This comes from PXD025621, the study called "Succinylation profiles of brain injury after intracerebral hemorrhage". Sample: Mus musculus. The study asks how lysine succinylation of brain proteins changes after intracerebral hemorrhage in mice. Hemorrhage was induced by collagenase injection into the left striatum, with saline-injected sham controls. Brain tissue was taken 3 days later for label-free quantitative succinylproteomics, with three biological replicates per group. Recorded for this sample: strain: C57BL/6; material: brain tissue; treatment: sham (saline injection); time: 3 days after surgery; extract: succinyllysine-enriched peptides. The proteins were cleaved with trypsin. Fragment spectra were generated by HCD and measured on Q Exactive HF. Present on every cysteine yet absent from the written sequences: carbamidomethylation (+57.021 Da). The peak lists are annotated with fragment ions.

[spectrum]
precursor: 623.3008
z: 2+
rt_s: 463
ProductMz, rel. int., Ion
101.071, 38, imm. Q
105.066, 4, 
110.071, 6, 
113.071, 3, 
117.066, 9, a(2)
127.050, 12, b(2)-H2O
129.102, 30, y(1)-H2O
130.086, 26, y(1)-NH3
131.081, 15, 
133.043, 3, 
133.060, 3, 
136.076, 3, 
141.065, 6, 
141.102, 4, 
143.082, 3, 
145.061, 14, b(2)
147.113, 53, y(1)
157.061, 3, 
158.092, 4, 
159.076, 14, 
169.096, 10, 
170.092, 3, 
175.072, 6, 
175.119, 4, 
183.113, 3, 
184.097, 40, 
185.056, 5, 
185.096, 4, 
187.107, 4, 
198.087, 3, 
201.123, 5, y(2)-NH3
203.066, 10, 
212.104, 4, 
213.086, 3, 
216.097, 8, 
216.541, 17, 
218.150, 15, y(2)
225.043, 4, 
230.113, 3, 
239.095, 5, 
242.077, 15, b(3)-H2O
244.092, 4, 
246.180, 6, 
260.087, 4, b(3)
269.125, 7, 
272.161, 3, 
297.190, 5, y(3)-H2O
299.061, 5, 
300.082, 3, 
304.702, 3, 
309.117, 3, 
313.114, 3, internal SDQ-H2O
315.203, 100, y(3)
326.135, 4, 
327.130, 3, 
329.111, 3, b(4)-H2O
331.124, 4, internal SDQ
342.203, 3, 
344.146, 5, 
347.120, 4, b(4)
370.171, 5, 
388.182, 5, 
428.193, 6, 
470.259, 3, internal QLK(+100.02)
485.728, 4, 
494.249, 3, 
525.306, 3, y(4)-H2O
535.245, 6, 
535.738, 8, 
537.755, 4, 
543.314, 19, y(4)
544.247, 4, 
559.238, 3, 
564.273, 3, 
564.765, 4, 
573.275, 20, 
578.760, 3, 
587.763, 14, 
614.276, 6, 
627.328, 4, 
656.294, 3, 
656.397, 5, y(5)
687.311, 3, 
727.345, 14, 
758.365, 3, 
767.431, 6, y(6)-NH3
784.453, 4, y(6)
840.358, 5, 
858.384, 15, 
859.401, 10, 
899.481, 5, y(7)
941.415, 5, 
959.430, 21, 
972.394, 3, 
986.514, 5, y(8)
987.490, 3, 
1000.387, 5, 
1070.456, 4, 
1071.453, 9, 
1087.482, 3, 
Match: GSDSDQLK(+100.02)PAK
Estimated probability: 99%
Other possibilities: n/a
Molecular formula: C51H84N14O22
Calculated monoisotopic mass: 1244.5885 Da
Precursor error: -1.1 ppm
Explained intensity: 46%
Cleavages seen: 9 of 10
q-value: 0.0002
Protein match: Electron transfer flavoprotein-ubiquinone oxidoreductase, mitochondrial (Etfdh, Q921G7)
Position in protein: 489-499
Neutral mass: 1244.587 Da